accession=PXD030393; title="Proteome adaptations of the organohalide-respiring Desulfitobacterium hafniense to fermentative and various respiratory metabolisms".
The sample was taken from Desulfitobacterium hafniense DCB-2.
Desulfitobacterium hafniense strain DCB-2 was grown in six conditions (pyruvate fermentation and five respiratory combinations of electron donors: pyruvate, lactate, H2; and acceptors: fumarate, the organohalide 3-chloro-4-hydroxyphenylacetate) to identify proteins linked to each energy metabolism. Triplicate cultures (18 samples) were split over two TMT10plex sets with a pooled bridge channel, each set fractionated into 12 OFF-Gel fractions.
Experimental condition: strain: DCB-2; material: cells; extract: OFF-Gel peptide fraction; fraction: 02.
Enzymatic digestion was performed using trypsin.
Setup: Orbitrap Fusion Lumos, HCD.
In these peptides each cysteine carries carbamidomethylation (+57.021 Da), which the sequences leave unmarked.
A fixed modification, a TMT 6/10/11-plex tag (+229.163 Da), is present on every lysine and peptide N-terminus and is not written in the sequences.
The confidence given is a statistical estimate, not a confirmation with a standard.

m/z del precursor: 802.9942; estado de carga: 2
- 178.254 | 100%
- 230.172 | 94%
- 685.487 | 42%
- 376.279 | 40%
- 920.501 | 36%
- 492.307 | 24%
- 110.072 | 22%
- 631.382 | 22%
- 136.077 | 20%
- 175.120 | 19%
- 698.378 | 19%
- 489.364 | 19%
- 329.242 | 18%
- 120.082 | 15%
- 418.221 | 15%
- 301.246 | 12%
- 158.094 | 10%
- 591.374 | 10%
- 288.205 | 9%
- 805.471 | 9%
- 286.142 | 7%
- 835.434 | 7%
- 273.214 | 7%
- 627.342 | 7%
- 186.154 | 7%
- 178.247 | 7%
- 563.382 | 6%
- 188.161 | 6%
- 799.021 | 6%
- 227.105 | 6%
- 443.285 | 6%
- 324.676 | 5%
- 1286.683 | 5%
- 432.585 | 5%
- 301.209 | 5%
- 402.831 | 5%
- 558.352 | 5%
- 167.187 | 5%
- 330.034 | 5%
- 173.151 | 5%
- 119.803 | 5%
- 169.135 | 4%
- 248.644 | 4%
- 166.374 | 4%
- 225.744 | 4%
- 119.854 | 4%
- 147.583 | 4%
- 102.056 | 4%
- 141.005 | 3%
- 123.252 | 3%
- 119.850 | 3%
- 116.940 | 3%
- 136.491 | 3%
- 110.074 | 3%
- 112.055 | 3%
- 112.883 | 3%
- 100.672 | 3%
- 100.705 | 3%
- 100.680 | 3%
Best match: VYVVDDPVLK 99%
Taxon: Desulfitobacterium hafniense
Assignments:
- 178.254 | 100% <none>
- 230.172 | 94% <tag ion>
- 685.487 | 42% <y(4)>
- 376.279 | 40% <y(1)>
- 920.501 | 36% <b(6)>
- 492.307 | 24% <b(2)>
- 110.072 | 22% <none>
- 631.382 | 22% <none>
- 136.077 | 20% <Y immonium>
- 175.120 | 19% <none>
- 698.378 | 19% <none>
- 489.364 | 19% <y(2)>
- 329.242 | 18% <b(1)>
- 120.082 | 15% <none>
- 418.221 | 15% <none>
- 301.246 | 12% <a(1)>
- 158.094 | 10% <none>
- 591.374 | 10% <b(3)>
- 288.205 | 9% <none>
- 805.471 | 9% <b(5)>
- 286.142 | 7% <none>
- 835.434 | 7% <none>
- 273.214 | 7% <none>
- 627.342 | 7% <none>
- 186.154 | 7% <none>
- 178.247 | 7% <none>
- 563.382 | 6% <a(3)>
- 188.161 | 6% <none>
- 799.021 | 6% <none>
- 227.105 | 6% <none>
- 443.285 | 6% <none>
- 324.676 | 5% <none>
- 1286.683 | 5% <none>
- 432.585 | 5% <none>
- 301.209 | 5% <none>
- 402.831 | 5% <none>
- 558.352 | 5% <none>
- 167.187 | 5% <none>
- 330.034 | 5% <none>
- 173.151 | 5% <none>
- 119.803 | 5% <none>
- 169.135 | 4% <none>
- 248.644 | 4% <none>
- 166.374 | 4% <none>
- 225.744 | 4% <none>
- 119.854 | 4% <none>
- 147.583 | 4% <none>
- 102.056 | 4% <none>
- 141.005 | 3% <none>
- 123.252 | 3% <none>
- 119.850 | 3% <none>
- 116.940 | 3% <none>
- 136.491 | 3% <none>
- 110.074 | 3% <none>
- 112.055 | 3% <none>
- 112.883 | 3% <none>
- 100.672 | 3% <none>
- 100.705 | 3% <none>
- 100.680 | 3% <none>